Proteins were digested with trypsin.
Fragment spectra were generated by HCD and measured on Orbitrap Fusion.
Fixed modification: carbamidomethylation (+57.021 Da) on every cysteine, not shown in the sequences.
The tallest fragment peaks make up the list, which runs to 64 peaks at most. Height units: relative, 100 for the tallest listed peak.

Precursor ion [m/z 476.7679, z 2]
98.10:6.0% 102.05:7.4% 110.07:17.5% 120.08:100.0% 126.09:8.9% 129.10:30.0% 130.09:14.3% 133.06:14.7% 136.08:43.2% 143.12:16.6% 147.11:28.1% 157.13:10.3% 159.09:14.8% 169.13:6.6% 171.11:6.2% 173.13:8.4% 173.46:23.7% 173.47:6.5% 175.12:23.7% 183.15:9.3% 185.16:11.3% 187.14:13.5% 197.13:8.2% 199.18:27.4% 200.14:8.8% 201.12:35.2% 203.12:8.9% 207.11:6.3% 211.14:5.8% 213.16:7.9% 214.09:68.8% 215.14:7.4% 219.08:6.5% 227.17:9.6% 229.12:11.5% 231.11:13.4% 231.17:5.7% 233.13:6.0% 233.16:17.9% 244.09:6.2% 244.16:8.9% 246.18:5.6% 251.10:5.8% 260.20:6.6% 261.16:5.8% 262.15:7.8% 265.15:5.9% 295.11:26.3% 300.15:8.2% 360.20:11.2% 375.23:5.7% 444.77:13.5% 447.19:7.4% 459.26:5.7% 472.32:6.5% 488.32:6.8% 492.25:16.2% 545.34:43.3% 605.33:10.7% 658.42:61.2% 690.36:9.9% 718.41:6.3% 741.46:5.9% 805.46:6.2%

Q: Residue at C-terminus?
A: R, arginine.

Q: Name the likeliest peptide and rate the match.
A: FM[Oxidation]IGLISR, 0.99

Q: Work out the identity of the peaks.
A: 175.12 = y1, 262.15 = y2, 375.23 = y3, 488.32 = y4, 545.34 = y5, 658.42 = y6, 805.46 = y7, 295.11 = b2, 741.46 = y7-CH4SO, 231.11 = b2-CH4SO, 444.77 = p-CH4SO++, 120.08 = Imm-F

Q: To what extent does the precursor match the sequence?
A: Taking 476.7679 as the calculated m/z, the error equals +0.1 ppm.